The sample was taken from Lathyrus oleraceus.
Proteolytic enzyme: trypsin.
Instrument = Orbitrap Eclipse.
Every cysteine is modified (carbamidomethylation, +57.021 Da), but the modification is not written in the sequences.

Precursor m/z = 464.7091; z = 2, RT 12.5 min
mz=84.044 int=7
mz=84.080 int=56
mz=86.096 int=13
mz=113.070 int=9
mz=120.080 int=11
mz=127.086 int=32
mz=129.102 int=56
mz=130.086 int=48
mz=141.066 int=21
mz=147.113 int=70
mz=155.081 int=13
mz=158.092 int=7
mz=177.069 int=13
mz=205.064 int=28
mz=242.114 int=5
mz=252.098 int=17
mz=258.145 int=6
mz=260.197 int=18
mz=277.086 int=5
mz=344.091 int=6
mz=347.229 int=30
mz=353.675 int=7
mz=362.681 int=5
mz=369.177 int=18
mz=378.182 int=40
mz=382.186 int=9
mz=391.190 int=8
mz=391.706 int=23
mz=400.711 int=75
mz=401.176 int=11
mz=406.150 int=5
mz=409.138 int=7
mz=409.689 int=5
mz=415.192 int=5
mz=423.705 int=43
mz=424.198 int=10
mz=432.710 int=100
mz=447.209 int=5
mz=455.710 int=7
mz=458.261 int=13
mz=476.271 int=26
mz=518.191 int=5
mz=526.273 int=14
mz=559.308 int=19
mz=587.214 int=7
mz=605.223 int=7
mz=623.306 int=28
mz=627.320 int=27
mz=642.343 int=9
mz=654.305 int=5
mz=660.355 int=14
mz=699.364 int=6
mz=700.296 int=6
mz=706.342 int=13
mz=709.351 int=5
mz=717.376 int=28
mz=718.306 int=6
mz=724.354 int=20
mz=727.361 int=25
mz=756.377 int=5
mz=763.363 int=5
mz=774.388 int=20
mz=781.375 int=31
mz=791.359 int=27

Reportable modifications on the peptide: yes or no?
Yes, the following: oxidation on M1 and oxidation on M4.

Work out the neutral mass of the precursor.
Applying (m/z − 1.00728) × 2 yields 927.404 Da.

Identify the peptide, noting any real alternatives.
{"M(ox)GTM(ox)ESLK": "high"}

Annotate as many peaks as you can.
imm. E-H2O at 84.044; imm. K-NH3 at 84.080; imm. L/I at 86.096; y1-H2O at 129.102; y1-NH3 at 130.086; b2-CH4SO at 141.066; y1 at 147.113; a2 at 177.069; b2 at 205.064; b3-CH4SO at 242.114; y2 at 260.197; y3 at 347.229; y6-H2O^2 at 353.675; y6^2 at 362.681; y7-H2O^2 at 382.186; y7^2 at 391.190; precursor-CH4SO^2 at 432.710; y4-H2O at 458.261; y4 at 476.271; b5-CH4SO at 518.191; y5-CH4SO at 559.308; b6-CH4SO at 605.223; y5 at 623.306; y6-CH4SO at 660.355; y6-H2O at 706.342; y7-CH4SO at 717.376; b7-CH4SO at 718.306; y6 at 724.354; y7-H2O at 763.363; y7 at 781.375